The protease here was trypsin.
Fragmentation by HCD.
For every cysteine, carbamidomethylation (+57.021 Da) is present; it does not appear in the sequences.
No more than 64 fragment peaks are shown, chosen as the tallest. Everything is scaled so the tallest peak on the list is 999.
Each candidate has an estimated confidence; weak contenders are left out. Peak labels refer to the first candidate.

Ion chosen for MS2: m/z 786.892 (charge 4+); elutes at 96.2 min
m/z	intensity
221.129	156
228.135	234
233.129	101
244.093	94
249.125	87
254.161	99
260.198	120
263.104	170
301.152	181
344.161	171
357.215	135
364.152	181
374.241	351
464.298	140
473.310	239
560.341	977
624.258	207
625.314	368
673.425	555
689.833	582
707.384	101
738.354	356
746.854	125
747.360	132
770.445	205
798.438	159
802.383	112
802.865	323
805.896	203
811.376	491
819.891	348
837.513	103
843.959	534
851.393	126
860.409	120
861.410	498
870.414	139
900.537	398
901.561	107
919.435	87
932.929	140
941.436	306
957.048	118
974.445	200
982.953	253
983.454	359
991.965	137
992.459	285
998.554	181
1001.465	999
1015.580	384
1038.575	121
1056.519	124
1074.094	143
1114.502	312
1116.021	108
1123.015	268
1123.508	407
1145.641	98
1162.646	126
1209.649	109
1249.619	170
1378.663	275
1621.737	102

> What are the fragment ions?
int. IN = 228.135 | b2 = 244.093 | b4^2 = 249.125 | int. PR = 254.161 | y2 = 260.198 | int. FD = 263.104 | int. SVN = 301.152 | y3-NH3 = 357.215 | int. TFD = 364.152 | y3 = 374.241 | int. PRPL = 464.298 | y4 = 473.310 | y5 = 560.341 | y6 = 673.425 | b6 = 707.384 | b12^2 = 746.854 | b12^2 iso1 = 747.360 | y7-NH3 = 770.445 | b13-NH3^2 = 802.865 | b13^2 = 811.376 | b14-NH3^2 = 851.393 | b15-NH3^2 = 932.929 | b15^2 = 941.436 | b16-H2O^2 = 982.953 | b16-NH3^2 = 983.454 | b16^2 = 991.965 | b16^2 iso1 = 992.459 | y9-NH3 = 998.554 | y9 = 1015.580 | b18-NH3^2 = 1114.502 | b18^2 = 1123.015 | b18^2 iso1 = 1123.508 | y10 = 1162.646 | b13 = 1621.737

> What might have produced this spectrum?
1) QDPRPLPYLCHDEPYTFDINLSVNLK: 99%

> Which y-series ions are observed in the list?
y2, y3, y4, y5, y6, y9 and y10.

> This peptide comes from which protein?
Fumarylacetoacetase (FAH, P16930), residues 279 to 304.

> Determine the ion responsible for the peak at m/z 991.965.
What appears at m/z 991.965 is b16^2, namely the first 16 residues (QDPRPLPYLCHDEPYT), charge 2+.

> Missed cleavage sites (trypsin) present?
None were missed.